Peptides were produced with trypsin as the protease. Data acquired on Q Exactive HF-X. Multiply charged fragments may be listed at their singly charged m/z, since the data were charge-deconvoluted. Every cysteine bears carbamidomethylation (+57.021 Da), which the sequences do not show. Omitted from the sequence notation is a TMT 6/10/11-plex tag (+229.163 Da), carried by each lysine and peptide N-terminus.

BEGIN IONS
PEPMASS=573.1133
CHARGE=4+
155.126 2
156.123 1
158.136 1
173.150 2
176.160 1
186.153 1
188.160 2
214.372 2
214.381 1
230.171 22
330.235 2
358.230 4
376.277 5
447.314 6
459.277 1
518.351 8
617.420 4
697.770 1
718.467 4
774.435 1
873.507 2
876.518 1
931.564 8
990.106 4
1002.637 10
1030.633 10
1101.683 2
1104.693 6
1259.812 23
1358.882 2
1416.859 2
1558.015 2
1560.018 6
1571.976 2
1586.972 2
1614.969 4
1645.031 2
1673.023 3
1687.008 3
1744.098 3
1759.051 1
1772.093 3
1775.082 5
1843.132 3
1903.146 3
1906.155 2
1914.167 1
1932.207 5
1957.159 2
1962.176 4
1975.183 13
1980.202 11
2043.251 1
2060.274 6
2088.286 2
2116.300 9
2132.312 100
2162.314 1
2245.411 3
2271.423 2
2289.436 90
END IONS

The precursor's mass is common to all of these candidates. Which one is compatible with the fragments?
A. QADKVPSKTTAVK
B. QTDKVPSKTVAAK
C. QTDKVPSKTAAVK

The answer is QTDKVPSKTVAAK, option B.

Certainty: high
Peak annotations:
whole tag 230.171
a1 330.235
b1 358.230
y1 376.277
y2 447.314
b2 459.277
y3 518.351
y4 617.420
y5 718.467
b4 931.564
a5 1002.637
b5 1030.633
y8 1259.812
y9 1358.882
b8 1571.976
a9 1645.031
b9 1673.023
a10 1744.098
b10 1772.093
b11 1843.132
b12 1914.167
y12 1932.207
prec 2289.436